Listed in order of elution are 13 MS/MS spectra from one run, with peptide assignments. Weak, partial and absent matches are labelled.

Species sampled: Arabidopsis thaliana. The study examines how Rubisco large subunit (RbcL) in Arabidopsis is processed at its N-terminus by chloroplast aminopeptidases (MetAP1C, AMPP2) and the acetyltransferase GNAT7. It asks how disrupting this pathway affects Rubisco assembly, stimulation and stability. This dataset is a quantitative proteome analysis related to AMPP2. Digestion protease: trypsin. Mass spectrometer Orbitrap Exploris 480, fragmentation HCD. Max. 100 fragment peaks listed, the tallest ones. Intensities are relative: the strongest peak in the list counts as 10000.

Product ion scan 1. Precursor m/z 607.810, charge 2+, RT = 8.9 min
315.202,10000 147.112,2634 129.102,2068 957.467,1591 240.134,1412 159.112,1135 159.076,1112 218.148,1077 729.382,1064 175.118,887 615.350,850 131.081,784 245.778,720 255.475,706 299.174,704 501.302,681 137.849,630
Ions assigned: 147.112 (y1 +K); 218.148 (y2 +A); 315.202 (y3 +P); 501.302 (y5 +SV); 615.350 (y6 +N); 729.382 (y7 +N); 957.467 (y9 +NN); 159.076 (b2 +AS); 129.102 (y1-H2O); 299.174 (y6-H2O 2+); 240.134 (b3-H2O); 131.081 (a2)
Sequences that fit:
1. ASVNNNNSVPAK (confidence 99%)

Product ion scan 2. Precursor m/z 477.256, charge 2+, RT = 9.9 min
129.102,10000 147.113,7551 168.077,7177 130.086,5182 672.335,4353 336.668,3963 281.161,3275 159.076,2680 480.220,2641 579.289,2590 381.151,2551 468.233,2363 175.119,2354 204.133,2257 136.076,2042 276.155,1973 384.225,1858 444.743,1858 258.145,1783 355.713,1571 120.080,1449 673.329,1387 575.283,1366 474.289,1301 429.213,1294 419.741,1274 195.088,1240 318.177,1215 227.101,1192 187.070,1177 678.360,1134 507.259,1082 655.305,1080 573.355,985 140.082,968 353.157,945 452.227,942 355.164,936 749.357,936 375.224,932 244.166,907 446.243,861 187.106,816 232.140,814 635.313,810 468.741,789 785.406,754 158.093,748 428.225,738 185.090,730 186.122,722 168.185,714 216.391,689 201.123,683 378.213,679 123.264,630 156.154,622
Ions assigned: 147.113 (y1 +K); 276.155 (y2 +E); 375.224 (y3 +V); 474.289 (y4 +V); 573.355 (y5 +V); 355.713 (y6 2+ +H); 384.225 (y7 2+ +G); 419.741 (y8 2+ +A); 187.070 (b2 +DA); 381.151 (b4 +GH); 480.220 (b5 +V); 579.289 (b6 +V); 678.360 (b7 +V); 129.102 (y1-H2O); 130.086 (y1-NH3); 258.145 (y2-H2O); 159.076 (a2); 353.157 (a4); 452.227 (a5); 468.741 (p-NH3 2+)
Sequences that fit:
1. DAGHVVVEK (confidence 99%)

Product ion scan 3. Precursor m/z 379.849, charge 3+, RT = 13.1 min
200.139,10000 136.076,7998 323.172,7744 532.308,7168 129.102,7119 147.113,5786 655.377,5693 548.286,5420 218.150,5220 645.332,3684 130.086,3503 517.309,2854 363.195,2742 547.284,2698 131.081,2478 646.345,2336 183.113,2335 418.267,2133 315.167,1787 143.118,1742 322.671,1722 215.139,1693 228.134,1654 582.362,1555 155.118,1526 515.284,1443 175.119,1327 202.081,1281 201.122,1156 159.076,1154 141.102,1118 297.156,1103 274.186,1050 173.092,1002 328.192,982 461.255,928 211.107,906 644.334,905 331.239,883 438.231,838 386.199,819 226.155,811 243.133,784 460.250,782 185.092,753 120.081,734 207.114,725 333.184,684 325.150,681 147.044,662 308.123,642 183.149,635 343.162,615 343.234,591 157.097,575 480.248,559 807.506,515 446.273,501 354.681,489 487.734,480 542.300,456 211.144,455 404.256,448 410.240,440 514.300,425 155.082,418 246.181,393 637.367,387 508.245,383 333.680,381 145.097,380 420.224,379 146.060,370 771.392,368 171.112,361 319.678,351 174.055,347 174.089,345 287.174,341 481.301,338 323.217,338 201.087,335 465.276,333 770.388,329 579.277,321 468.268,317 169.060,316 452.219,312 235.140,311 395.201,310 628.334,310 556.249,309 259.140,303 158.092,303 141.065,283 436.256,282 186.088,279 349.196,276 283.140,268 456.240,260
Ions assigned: 147.113 (y1 +K); 246.181 (y2 +V); 436.256 (y3 +W(+3.99)); 395.201 (y6 2+ +SHE); 452.219 (y7 2+ +N); 487.734 (y8 2+ +A); 129.102 (y1-H2O); 130.086 (y1-NH3); 547.284 (y4-H2O); 207.114 (a2); 136.076 (imm Y)
Sequences that fit:
1. YANSHEW(+3.99)VK (confidence 75%)
2. anything else (confidence 25%)

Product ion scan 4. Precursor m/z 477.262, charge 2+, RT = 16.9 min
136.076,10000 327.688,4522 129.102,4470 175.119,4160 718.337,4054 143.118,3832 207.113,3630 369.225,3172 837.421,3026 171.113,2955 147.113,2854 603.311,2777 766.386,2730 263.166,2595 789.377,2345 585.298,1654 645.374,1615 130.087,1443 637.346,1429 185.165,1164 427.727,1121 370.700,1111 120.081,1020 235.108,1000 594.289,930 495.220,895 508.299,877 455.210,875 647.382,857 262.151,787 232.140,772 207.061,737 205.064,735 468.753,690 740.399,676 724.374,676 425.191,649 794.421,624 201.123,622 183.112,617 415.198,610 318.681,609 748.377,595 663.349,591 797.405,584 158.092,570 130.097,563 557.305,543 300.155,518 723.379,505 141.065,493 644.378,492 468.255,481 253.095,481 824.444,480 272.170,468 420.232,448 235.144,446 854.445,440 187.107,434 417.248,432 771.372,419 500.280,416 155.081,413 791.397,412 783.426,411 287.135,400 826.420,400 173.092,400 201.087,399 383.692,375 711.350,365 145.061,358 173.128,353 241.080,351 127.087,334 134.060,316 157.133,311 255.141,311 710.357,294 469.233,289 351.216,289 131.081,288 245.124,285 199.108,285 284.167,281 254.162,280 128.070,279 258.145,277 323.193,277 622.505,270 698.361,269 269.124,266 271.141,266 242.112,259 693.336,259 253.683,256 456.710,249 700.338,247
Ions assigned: 175.119 (y1 +R); 272.170 (y2 +P); 369.225 (y3 +P); 263.166 (y4 2+ +R); 327.688 (y5 2+ +E); 854.445 (y7 +AE); 427.727 (y7 2+); 171.113 (b2 +VA); 300.155 (b3 +E); 585.298 (b5 +ER); 158.092 (y1-NH3); 254.162 (y2-H2O); 255.141 (y2-NH3); 351.216 (y3-H2O); 508.299 (y4-NH3); 637.346 (y5-NH3); 318.681 (y5-H2O 2+); 766.386 (y6-NH3); 383.692 (y6-NH3 2+); 837.421 (y7-NH3); 143.118 (a2); 557.305 (a5); 468.255 (p-H2O 2+); 468.753 (p-NH3 2+)
Sequences that fit:
1. VAEERPPR (confidence 99%)

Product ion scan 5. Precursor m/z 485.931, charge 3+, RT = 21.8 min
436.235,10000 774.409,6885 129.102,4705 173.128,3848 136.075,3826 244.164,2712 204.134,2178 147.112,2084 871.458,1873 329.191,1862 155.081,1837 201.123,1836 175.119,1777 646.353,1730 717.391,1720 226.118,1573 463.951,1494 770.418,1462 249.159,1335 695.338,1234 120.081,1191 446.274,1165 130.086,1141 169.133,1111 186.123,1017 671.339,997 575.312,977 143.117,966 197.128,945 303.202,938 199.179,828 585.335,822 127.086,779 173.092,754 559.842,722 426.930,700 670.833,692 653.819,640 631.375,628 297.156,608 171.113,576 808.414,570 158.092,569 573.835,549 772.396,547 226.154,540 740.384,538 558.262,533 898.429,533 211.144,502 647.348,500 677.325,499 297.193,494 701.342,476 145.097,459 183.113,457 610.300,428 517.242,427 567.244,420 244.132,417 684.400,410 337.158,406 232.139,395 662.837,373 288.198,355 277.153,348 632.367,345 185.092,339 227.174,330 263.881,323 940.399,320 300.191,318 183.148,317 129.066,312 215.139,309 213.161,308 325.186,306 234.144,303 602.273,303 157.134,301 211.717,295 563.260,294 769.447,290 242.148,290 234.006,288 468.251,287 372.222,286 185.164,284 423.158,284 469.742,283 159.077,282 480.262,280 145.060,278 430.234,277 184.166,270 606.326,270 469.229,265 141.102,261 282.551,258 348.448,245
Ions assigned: 147.112 (y1 +K); 244.164 (y2 +P); 244.132 (y4 2+ +QD); 602.273 (y5 +D); 701.342 (y6 +V); 772.396 (y7 +A); 871.458 (y8 +V); 436.235 (y8 2+); 585.335 (b6); 684.400 (b7 +V); 129.102 (y1-H2O); 130.086 (y1-NH3); 226.154 (y2-H2O); 226.118 (b2-NH3); 325.186 (b3-NH3); 468.251 (b5-H2O); 480.262 (p-NH3 3+)
Sequences that fit:
1. KNVGSVVAVDQDPK (confidence 99%)

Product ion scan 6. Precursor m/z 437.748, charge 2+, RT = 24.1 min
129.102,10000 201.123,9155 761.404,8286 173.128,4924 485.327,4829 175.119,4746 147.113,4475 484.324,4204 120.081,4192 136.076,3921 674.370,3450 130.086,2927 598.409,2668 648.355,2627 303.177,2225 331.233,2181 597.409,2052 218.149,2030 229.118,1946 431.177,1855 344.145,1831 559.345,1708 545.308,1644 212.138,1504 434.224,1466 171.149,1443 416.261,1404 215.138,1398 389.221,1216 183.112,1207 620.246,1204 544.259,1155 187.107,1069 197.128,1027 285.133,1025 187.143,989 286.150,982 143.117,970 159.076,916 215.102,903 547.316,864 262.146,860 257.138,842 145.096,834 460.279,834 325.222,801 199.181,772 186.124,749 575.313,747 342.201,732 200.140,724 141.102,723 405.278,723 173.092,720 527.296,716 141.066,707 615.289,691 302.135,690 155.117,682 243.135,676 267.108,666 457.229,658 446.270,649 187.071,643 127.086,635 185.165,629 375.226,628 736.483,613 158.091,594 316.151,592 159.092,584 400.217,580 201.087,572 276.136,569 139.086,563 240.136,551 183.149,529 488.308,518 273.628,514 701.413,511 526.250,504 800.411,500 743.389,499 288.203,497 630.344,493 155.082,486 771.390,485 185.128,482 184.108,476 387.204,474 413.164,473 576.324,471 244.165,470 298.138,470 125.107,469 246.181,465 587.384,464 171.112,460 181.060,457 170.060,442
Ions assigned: 147.113 (y1 +K); 218.149 (y2 +A); 331.233 (y3 +L); 460.279 (y4 +E); 559.345 (y5 +V); 674.370 (y6 +D); 761.404 (y7 +S); 201.123 (b2 +LS); 316.151 (b3 +D); 544.259 (b5 +VE); 129.102 (y1-H2O); 130.086 (y1-NH3); 200.140 (y2-H2O); 743.389 (y7-H2O); 183.112 (b2-H2O); 298.138 (b3-H2O); 526.250 (b5-H2O); 173.128 (a2); 302.135 (internal SDV); 342.201 (internal VEL); 344.145 (internal DVE); 431.177 (internal SDVE); 457.229 (internal DVEL)
Sequences that fit:
1. LSDVELAK (confidence 99%)

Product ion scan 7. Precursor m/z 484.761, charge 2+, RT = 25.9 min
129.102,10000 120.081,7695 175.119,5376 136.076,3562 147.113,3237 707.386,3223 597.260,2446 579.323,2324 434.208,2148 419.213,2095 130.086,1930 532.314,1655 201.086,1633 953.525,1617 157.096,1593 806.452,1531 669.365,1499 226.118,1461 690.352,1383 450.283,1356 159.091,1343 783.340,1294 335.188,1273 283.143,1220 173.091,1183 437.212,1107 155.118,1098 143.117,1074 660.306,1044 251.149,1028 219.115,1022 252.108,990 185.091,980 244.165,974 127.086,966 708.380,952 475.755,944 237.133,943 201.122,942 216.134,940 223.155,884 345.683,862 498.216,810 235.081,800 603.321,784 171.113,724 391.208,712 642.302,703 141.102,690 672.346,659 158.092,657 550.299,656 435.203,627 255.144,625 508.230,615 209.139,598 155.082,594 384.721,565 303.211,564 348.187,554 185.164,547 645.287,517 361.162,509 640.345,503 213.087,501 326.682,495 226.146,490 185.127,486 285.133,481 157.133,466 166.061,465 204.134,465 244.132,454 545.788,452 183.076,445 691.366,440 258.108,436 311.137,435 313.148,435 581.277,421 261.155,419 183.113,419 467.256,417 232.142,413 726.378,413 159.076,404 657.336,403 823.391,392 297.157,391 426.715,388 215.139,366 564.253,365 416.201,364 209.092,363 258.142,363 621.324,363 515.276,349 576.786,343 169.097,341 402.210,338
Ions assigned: 147.113 (y1 +K); 261.155 (y2 +N); 348.187 (y3 +S); 532.314 (y5 +IA); 669.365 (y6 +H); 335.188 (y6 2+); 384.721 (y7 2+ +V); 201.086 (b2 +EA); 437.212 (b4 +VH); 219.115 (b4 2+); 550.299 (b5 +I); 129.102 (y1-H2O); 130.086 (y1-NH3); 244.132 (y2-NH3); 515.276 (y5-NH3); 258.142 (y5-NH3 2+); 183.076 (b2-H2O); 603.321 (b6-H2O); 690.352 (b7-H2O); 345.683 (b7-H2O 2+); 173.091 (a2); 475.755 (p-H2O 2+)
Sequences that fit:
1. EAVHIASNK (confidence 99%)

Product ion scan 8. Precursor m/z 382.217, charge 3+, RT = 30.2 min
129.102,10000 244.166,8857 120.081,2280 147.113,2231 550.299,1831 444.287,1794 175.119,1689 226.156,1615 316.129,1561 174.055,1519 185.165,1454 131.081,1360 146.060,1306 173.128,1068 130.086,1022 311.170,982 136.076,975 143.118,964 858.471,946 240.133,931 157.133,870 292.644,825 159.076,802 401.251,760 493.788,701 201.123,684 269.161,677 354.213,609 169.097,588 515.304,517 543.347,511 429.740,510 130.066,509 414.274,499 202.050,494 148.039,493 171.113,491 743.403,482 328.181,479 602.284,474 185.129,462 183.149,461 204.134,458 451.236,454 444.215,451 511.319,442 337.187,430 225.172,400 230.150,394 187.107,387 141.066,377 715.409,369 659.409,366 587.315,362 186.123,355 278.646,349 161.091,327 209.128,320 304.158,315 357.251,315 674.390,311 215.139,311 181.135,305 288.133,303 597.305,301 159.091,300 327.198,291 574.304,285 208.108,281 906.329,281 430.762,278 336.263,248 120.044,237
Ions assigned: 147.113 (y1 +K); 244.166 (y2 +P); 357.251 (y3 +L); 444.287 (y4 +S); 543.347 (y5 +V); 858.471 (y7 +PW(+31.99)); 429.740 (y7 2+); 493.788 (y8 2+ +K); 159.076 (b2 +GT); 602.284 (b5 +KPW(+31.99)); 451.236 (b8 2+ +VSL); 129.102 (y1-H2O); 130.086 (y1-NH3); 226.156 (y2-H2O); 743.403 (y6-H2O); 141.066 (b2-H2O); 269.161 (b3-H2O); 292.644 (b5-H2O 2+); 131.081 (a2); 159.091 (imm W)
Sequences that fit:
1. GTKPW(+31.99)VSLPK (confidence 90%)

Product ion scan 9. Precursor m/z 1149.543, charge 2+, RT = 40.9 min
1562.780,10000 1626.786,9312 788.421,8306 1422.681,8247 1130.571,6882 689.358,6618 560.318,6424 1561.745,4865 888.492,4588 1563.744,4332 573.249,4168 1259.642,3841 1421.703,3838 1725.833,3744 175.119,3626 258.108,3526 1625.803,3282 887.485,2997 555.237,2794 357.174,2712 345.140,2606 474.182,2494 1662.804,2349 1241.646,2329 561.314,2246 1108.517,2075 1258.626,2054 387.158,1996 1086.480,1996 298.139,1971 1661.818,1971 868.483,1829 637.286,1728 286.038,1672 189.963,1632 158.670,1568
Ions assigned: 175.119 (y1 +R); 560.318 (y5); 689.358 (y6 +E); 788.421 (y7 +V); 887.485 (y8 +V); 1130.571 (y10 +NE); 1258.626 (y11 +Q); 1421.703 (y12 +Y); 573.249 (b5); 1561.745 (y14-CH4SO); 298.139 (b3-H2O); 555.237 (b5-H2O); 345.140 (internal SEQ); 357.174 (internal QEV); 474.182 (internal SEQE); 888.492 (y8 isotope)
Sequences that fit:
1. VSEQEVGM(+15.99)YQNEVVESQGIR picked at isotope +1 (confidence 90%)

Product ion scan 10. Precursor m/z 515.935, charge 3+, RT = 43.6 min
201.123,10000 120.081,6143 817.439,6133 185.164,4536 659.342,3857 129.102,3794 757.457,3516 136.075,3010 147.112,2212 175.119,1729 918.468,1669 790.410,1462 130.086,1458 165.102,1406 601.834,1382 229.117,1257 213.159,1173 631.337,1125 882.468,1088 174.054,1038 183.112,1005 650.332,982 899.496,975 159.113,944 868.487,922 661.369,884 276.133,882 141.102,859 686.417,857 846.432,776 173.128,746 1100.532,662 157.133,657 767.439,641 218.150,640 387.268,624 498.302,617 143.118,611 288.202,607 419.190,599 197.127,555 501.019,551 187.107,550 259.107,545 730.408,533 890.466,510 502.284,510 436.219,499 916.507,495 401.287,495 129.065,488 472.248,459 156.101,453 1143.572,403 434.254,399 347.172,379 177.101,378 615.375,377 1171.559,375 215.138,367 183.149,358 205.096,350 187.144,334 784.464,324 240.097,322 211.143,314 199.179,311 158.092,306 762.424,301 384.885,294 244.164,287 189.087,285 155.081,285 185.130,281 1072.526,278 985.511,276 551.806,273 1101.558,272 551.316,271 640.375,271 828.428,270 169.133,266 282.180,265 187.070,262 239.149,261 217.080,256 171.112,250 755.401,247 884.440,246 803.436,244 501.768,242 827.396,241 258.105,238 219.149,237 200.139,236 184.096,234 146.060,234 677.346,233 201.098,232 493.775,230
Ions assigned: 147.112 (y1 +K); 218.150 (y2 +A); 436.219 (y3 +W(+31.99)); 846.432 (y7); 501.768 (y8 2+ +R); 601.834 (y10 2+ +TV); 659.342 (y11 2+ +D); 229.117 (b2 +DL); 129.102 (y1-H2O); 130.086 (y1-NH3); 200.139 (y2-H2O); 419.190 (y3-NH3); 828.428 (y7-H2O); 985.511 (y8-NH3); 650.332 (y11-H2O 2+); 201.123 (a2); 472.248 (internal DTVR)
Sequences that fit:
1. DLDTVRPVVDW(+31.99)AK (confidence 90%)

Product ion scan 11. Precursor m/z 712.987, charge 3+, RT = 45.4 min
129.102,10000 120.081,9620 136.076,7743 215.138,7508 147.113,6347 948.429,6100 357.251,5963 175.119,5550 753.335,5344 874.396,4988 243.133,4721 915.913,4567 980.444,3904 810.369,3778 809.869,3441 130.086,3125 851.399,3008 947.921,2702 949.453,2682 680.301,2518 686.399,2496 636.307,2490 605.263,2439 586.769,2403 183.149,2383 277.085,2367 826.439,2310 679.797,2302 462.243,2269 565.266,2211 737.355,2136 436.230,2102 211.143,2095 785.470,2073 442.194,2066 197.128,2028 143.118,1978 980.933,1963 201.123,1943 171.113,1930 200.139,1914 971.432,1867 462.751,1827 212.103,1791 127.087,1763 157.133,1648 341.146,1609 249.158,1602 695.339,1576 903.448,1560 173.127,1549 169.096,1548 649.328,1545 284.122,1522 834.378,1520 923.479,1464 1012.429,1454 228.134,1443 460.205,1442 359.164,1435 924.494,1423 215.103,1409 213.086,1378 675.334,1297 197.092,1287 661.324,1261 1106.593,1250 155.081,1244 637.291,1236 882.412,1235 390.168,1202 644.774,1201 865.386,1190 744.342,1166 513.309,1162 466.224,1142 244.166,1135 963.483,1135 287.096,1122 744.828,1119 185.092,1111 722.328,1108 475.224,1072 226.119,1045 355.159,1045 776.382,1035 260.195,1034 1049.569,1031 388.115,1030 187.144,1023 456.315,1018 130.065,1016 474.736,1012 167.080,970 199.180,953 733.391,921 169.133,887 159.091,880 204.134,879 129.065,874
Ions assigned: 175.119 (y1 +R); 436.230 (y3 +NF); 565.266 (y4 +E); 636.307 (y5 +A); 737.355 (y6 +T); 851.399 (y7 +N); 474.736 (y8 2+ +P); 679.797 (y12 2+); 753.335 (y13 2+ +F); 809.869 (y14 2+ +L); 874.396 (y15 2+ +E); 947.921 (y16 2+ +M(+15.99)); 1012.429 (y17 2+ +E); 243.133 (b2 +IE); 390.168 (b3 +M(+15.99)); 834.378 (y7-NH3); 466.224 (y8-NH3 2+); 744.828 (y13-NH3 2+); 865.386 (y15-H2O 2+); 915.913 (y16-CH4SO 2+); 215.138 (a2); 120.081 (imm F); 680.301 (y12 2+ isotope); 810.369 (y14 2+ isotope); 948.429 (y16 2+ isotope)
Sequences that fit:
1. IEM(+15.99)ELFADTTPNTAENFR with a sodium ion in place of a proton (+21.982 Da); the site is not settled (confidence 90%)

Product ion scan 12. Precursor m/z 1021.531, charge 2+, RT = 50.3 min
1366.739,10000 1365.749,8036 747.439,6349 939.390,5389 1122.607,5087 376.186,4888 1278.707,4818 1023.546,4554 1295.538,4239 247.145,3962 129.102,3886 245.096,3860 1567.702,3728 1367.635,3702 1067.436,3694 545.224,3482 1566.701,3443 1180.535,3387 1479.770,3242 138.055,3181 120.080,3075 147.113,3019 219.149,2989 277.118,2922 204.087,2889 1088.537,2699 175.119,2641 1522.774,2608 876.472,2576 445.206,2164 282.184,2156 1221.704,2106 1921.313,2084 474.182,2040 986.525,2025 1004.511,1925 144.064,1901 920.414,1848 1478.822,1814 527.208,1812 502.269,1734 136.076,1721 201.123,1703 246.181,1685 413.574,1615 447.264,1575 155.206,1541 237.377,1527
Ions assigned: 147.113 (y1 +K); 246.181 (y2 +V); 747.439 (y6); 876.472 (y7 +E); 1023.546 (y8 +F); 1122.607 (y9 +V); 1278.707 (y11 +GV); 1365.749 (y12 +S); 1478.822 (y13 +L); 129.102 (y1-H2O); 474.182 (b5-H2O); 545.224 (b6-H2O); 376.186 (internal VFE); 502.269 (internal EPFK); 120.080 (imm F)
Sequences that fit:
1. SSTTDALSGVVFEPFKEVK picked at isotope +1 (confidence 99%)

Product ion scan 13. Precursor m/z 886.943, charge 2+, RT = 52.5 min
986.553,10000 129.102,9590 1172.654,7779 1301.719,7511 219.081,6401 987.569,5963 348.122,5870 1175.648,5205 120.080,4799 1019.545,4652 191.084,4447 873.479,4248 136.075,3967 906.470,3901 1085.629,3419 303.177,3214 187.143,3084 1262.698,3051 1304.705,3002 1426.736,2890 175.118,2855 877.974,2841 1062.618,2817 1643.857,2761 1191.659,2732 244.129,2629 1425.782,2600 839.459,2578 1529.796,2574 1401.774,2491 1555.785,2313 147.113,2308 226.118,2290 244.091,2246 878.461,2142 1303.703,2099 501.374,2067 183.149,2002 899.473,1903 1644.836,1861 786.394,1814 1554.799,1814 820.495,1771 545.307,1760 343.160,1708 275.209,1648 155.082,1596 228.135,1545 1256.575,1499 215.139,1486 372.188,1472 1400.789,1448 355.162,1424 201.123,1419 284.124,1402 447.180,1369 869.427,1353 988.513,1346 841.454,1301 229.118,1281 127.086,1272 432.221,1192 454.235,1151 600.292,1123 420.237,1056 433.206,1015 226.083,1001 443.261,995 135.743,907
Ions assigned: 147.113 (y1 +K); 275.209 (y2 +K); 501.374 (y4 +LL); 820.495 (y6 +W(+3.99)E); 1062.618 (y8 +EL); 1191.659 (y9 +E); 1262.698 (y10 +A); 1425.782 (y11 +Y); 1554.799 (y12 +E); 219.081 (b2 +M(+15.99)A); 348.122 (b3 +E); 129.102 (y1-H2O); 155.082 (b2-CH4SO); 284.124 (b3-CH4SO); 191.084 (a2); 433.206 (internal ELW(+3.99)); 136.075 (imm Y)
Sequences that fit:
1. M(+15.99)AEYAEELW(+3.99)ELLKK (confidence 90%)